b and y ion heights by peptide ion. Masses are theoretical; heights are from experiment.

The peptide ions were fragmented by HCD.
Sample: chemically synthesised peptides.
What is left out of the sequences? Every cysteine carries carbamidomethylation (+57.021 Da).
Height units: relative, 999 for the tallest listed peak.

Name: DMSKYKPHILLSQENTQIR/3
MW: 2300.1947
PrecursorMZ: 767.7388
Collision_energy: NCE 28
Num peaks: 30
175.119 240 y1
247.075 160 b2
334.107 40 b3
416.262 40 y3
462.202 40 b4
494.239 200 b8++
517.309 80 y4
550.781 599 b9++
607.324 679 b10++
625.265 80 b5
631.352 200 y5
663.866 559 b11++
707.382 240 b12++
726.402 80 y12++
760.395 320 y6
771.411 160 b13++
774.928 280 y13++
835.932 80 b14++
838.976 80 y14++
888.453 280 y7
920.507 320 y15++
975.485 999 y8
984.555 80 y16++
987.472 40 b8
1007.507 80 b17++
1028.071 240 y17++
1064.049 40 b18++
1088.569 559 y9
1201.654 360 y10
1314.738 80 y11

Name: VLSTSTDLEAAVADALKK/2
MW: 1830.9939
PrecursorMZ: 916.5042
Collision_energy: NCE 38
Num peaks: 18
147.113 170 y1
213.160 999 b2
275.208 559 y2
300.192 250 b3
388.292 250 y3
459.329 709 y4
574.356 390 y5
645.393 679 y6
744.461 370 y7
815.499 509 y8
886.536 699 y9
1015.578 659 y10
1128.662 300 y11
1243.689 290 y12
1344.737 210 y13
1431.769 180 y14
1532.817 40 y15
1619.849 90 y16

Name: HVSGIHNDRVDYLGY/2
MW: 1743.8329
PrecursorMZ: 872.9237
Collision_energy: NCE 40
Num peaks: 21
182.081 100 y1
237.135 999 b2
239.103 80 y2
324.167 40 b3
381.188 100 b4
430.704 10 b8++
494.272 80 b5
508.755 20 b9++
615.802 60 b11++
631.331 30 b6
697.334 10 b12++
860.401 10 b8
885.446 150 y7
1000.473 30 y8
1114.516 70 y9
1230.597 20 b11
1251.575 90 y10
1364.659 10 y11
1421.681 40 y12
1508.713 170 y13
1607.781 30 y14

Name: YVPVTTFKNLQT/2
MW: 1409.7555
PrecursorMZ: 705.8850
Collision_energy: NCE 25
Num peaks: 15
120.066 20 y1
248.124 40 y2
263.139 140 b2
360.192 20 b3
459.260 10 b4
574.819 999 y10++
603.346 20 y5
624.353 10 y11++
646.356 20 b11++
750.414 20 y6
851.462 30 y7
952.510 100 y8
1051.578 20 y9
1148.631 120 y10
1163.646 10 b10

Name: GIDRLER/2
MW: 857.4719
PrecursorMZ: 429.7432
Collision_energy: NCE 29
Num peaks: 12
171.113 212 b2
175.119 838 y1
286.140 30 b3
287.177 999 y4++
304.162 101 y2
344.690 81 y5++
401.233 10 y6++
417.246 232 y3
442.241 141 b4
555.325 91 b5
684.367 555 b6
688.374 30 y5

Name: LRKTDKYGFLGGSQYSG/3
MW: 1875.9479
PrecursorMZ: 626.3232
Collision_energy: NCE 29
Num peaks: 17
163.071 360 y2
270.192 20 b2
326.135 70 y3
371.732 20 b6++
453.264 30 b7++
481.775 10 b8++
555.309 60 b9++
611.851 120 b10++
614.362 60 b5
640.362 50 b11++
668.872 80 b12++
712.388 160 b13++
742.457 10 b6
776.418 999 b14++
857.949 360 b15++
905.520 10 b7
1109.610 20 b9

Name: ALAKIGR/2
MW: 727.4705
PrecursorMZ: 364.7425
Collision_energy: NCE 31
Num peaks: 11
175.119 70 y1
185.128 250 b2
232.140 120 y2
237.163 100 y4++
256.166 20 b3
272.682 140 y5++
329.224 120 y6++
345.224 380 y3
473.319 340 y4
544.357 999 y5
657.441 60 y6

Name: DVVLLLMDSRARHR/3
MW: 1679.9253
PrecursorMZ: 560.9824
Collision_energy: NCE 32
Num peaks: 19
175.119 267 y1
215.103 830 b2
312.178 56 y2
314.171 520 b3
391.728 408 y6++
427.255 169 b4
449.242 42 y7++
514.762 169 y8++
539.316 14 y4
540.339 56 b5
571.304 506 y9++
571.816 281 b10++
607.334 42 b11++
627.846 774 y10++
653.423 14 b6
684.388 999 y11++
685.385 352 b12++
733.922 676 y12++
753.914 56 b13++

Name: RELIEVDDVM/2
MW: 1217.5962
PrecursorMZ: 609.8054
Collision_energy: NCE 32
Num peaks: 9
150.058 210 y1
249.127 40 y2
399.235 30 b3
512.319 100 b4
641.362 290 b5
740.430 80 b6
855.457 90 b7
970.484 999 b8
1069.552 130 b9

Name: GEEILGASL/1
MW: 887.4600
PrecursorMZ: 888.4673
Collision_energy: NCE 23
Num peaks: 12
187.071 20 b2
219.134 20 y2
316.114 100 b3
347.193 20 y4
429.198 330 b4
460.277 380 y5
542.282 400 b5
573.361 70 y6
599.304 190 b6
670.341 999 b7
702.403 40 y7
757.373 500 b8

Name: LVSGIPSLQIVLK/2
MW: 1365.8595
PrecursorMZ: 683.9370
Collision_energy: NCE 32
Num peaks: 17
147.113 20 y1
213.160 200 b2
260.197 20 y2
300.192 30 b3
357.213 170 b4
359.265 30 y3
449.292 160 y8++
470.297 60 b5
472.349 50 y4
600.408 30 y5
713.492 30 y6
800.524 40 y7
895.525 30 b9
897.577 999 y8
1010.661 20 y9
1067.682 50 y10
1154.714 260 y11

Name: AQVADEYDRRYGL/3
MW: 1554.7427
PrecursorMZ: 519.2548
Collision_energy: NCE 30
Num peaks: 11
132.102 20 y1
200.103 260 b2
299.171 20 b3
332.698 90 y5++
471.743 30 y7++
536.265 140 y8++
593.778 80 y9++
629.297 430 y10++
664.389 20 y5
678.831 999 y11++
742.860 30 y12++

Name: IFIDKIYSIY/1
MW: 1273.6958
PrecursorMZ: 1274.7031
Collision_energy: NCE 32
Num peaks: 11
261.160 699 b2
295.165 20 y2
374.244 220 b3
489.271 310 b4
617.366 450 b5
730.450 999 b6
786.440 50 y6
893.513 270 b7
901.467 30 y7
980.545 190 b8
1093.629 80 b9